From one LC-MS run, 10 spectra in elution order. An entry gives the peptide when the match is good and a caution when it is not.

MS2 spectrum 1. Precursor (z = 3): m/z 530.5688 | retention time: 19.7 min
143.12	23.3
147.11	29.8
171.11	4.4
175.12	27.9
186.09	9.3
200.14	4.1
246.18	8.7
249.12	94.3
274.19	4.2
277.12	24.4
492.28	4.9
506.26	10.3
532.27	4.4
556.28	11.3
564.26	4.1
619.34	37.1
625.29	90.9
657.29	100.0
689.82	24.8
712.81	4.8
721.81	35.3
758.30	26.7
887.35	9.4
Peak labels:
y1	147.11
y2	246.18
y4	556.28
y9^2	564.26
y11^2	657.29
y12^2	721.81
b2	277.12
y4-CH4SO	492.28
y9-CH4SO^2	532.27
y11-CH4SO^2	625.29
y12-CH4SO^2	689.82
y12-H2O^2	712.81
a2	249.12
Putative peptide: FEGEARDNDYM(+15.99)VK, good, 95%
Monoisotopic mass: 1588.6828 Da

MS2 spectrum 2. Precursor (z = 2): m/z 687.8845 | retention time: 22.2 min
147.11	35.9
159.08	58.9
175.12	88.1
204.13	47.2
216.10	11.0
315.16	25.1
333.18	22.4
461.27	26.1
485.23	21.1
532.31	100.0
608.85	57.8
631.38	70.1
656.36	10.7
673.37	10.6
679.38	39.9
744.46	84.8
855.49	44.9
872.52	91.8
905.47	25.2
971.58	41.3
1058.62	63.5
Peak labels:
y1	147.11
y2	204.13
y3	333.18
y4	461.27
y5	532.31
y6	631.38
y7	744.46
y8	872.52
y9	971.58
y10	1058.62
y12^2	608.85
b2	159.08
b3	216.10
y3-H2O	315.16
y8-NH3	855.49
b6-H2O	485.23
Putative peptide: SAGTSVQLVAKEGK, firm, 99%
Monoisotopic mass: 1373.7514 Da

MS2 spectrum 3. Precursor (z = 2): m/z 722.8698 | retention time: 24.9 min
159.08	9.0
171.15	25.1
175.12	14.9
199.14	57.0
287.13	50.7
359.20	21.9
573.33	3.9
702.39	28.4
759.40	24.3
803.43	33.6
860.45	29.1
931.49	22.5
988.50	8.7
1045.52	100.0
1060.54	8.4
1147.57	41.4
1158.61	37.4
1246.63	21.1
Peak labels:
y1	175.12
y3	359.20
y5	573.33
y7	759.40
y8	860.45
y9	988.50
y10	1045.52
y11	1158.61
b2	159.08
b3	287.13
Putative peptide: SAQIGQTGETISPR, good, 90%
Monoisotopic mass: 1443.7318 Da

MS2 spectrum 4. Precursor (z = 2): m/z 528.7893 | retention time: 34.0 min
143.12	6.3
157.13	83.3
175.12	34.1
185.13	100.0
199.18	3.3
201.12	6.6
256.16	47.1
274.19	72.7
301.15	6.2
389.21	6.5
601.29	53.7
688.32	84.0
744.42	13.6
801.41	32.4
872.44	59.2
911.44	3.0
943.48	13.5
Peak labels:
y1	175.12
y2	274.19
y3	389.21
y5	601.29
y5^2	301.15
y6	688.32
y7	801.41
y8	872.44
y9	943.48
b2	185.13
b3	256.16
a2	157.13
internal LS	201.12
Putative peptide: LAALSPDDVR, firm, 99%
Monoisotopic mass: 1055.5611 Da

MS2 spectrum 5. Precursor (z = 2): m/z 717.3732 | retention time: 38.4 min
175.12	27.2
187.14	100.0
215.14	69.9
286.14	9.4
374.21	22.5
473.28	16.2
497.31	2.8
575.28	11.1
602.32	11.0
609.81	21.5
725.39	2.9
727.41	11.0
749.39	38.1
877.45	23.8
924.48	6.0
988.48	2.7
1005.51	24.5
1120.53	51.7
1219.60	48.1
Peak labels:
y1	175.12
y3	374.21
y4	473.28
y5	602.32
y6	749.39
y7	877.45
y8	1005.51
y9	1120.53
y10	1219.60
b2	215.14
y8-NH3	988.48
a2	187.14
Putative peptide: TIVDQQFEVAQR, firm, 99%
Monoisotopic mass: 1432.7310 Da

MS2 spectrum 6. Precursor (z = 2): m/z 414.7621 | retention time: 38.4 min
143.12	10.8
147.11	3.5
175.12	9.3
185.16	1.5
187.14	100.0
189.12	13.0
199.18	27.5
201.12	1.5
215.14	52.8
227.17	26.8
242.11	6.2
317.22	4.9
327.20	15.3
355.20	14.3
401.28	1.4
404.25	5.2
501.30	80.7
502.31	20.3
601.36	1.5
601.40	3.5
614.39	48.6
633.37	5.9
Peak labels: no ion series assigned
Putative peptide: unassigned

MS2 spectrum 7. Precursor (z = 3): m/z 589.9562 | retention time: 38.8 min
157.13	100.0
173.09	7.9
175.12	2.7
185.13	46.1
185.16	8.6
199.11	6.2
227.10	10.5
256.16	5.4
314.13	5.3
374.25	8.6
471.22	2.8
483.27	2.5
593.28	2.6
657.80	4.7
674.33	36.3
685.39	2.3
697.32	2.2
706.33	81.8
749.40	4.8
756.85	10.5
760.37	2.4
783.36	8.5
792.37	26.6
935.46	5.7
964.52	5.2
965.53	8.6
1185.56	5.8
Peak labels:
y3	374.25
y6	749.40
y8	935.46
y10	1185.56
y10^2	593.28
y11^2	657.80
y12^2	706.33
y13^2	756.85
y14^2	792.37
b2	185.13
b3	256.16
y6-CH4SO	685.39
y12-CH4SO^2	674.33
y12-H2O^2	697.32
y14-CH4SO^2	760.37
y14-H2O^2	783.36
a2	157.13
internal AT	173.09
internal TP	199.11
internal PE	227.10
internal PES	314.13
Putative peptide: AIATPESYADM(+15.99)LDRAK, fair, 70%; alternatively AIATPESYADM(+15.99)IDRAK, speculative, 25%

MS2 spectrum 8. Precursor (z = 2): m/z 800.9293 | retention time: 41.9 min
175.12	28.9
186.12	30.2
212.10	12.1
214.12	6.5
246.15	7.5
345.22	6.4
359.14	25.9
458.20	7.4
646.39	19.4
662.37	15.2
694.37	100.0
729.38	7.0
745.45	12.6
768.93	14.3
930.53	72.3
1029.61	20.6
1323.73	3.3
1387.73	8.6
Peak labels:
y1	175.12
y2	246.15
y3	345.22
y6	646.39
y7	745.45
y9	930.53
y10	1029.61
y13	1387.73
y13^2	694.37
b2	214.12
y13-CH4SO	1323.73
y13-CH4SO^2	662.37
a2	186.12
p-CH4SO^2	768.93
internal PN	212.10
internal PNM(+15.99)	359.14
internal VPNM(+15.99)	458.20
Putative peptide: NVPNM(+15.99)VGQVSTIVAR, firm, 99%
Monoisotopic mass: 1599.8403 Da

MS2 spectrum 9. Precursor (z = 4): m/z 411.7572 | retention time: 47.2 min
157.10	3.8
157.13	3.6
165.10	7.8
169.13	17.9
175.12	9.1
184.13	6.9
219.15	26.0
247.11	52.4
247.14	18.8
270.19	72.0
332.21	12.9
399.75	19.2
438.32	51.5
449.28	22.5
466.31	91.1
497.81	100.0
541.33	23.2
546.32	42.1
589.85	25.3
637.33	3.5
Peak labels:
y1	175.12
y7^2	399.75
y8^2	449.28
y9^2	497.81
y9^3	332.21
y10^2	541.33
y11^2	589.85
b2	270.19
b3^2	184.13
b4	466.31
a4	438.32
Putative peptide: RLPVPSPVASVIRPR, firm, 99%
Monoisotopic mass: 1642.9995 Da

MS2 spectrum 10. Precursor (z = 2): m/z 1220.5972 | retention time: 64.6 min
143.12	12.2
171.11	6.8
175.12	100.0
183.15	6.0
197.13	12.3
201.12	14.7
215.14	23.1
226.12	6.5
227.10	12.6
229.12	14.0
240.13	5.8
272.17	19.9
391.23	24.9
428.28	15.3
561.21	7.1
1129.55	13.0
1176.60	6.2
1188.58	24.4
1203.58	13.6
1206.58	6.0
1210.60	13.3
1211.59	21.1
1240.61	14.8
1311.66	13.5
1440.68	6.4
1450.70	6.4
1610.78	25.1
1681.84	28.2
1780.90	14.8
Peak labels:
y3	391.23
y11	1240.61
y12	1311.66
y13	1440.68
y15	1610.78
y16	1681.84
y17	1780.90
b5	561.21
b11	1129.55
p-H2O^2	1211.59
Putative peptide: TDTQDVVAGLEAGADDYVTKPFK, good, 90%
Monoisotopic mass: 2439.1805 Da

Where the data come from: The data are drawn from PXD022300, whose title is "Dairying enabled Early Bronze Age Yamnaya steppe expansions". Sample details: organism: Homo sapiens; material: dental calculus (ancient). enzyme=trypsin. What were the spectra measured on? Q Exactive HF.